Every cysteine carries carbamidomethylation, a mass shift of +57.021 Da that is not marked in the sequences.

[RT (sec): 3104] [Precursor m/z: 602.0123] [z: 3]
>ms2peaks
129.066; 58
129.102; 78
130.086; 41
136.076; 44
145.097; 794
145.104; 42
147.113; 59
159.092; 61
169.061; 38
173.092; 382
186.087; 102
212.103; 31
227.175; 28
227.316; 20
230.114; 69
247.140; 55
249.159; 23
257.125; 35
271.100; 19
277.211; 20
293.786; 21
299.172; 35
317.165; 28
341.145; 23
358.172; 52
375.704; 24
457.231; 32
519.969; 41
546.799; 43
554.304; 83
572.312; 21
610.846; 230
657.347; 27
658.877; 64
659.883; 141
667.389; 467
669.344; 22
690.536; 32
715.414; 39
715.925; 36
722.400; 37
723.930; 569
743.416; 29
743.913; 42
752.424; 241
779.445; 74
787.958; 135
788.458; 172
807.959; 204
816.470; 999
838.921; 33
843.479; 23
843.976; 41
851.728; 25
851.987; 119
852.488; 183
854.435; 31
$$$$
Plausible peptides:
* TAGQLLLQTRGSRFQK [0.99]
Mods: none | Elemental formula: C78H134N26O23 | Error: +2.0 ppm | Backbone bonds with an ion: 9 of 15 | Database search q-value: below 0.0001 | Organism: Trichoplusia ni | Order not shown by the fragments: Q8-R10, G11-Q15
Matched peaks: 816.470 y14^2+ | 145.097 a2 | 723.930 y12^2+ | 667.389 y11^2+ | 173.092 b2 | 610.846 y10^2+ | 807.959 y14-NH3^2+ | 852.488 y15^2+ isotope | 788.458 y13^2+ isotope | 787.958 y13^2+ | 851.987 y15^2+ | 186.087 internal GQ | 554.304 y9^2+ | 129.102 y1-H2O | 779.445 y13-NH3^2+ | 230.114 b3 | 658.877 y11-NH3^2+ | 147.113 y1 | 129.066 internal AG | 358.172 b4 | 843.976 y15-NH3^2+ isotope | 130.086 y1-NH3 | 715.414 y12-NH3^2+ | 722.400 y6 | 257.125 internal AGQ | 299.172 internal GQL | 212.103 b3-H2O | 227.175 internal LL | 843.479 y15-NH3^2+ | 341.145 b4-NH3

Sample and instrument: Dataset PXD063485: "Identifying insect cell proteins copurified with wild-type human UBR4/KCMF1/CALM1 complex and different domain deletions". In terms of species, the sample is from Trichoplusia ni. Sample conditions: strain: High Five cells; material: purified recombinant human UBR4/KCMF1/CALM1 complex with copurified insect proteins; extract: HisTrap affinity and size-exclusion purification. Protease used: trypsin. Spectra from Orbitrap Exploris 480, fragmentation method HCD.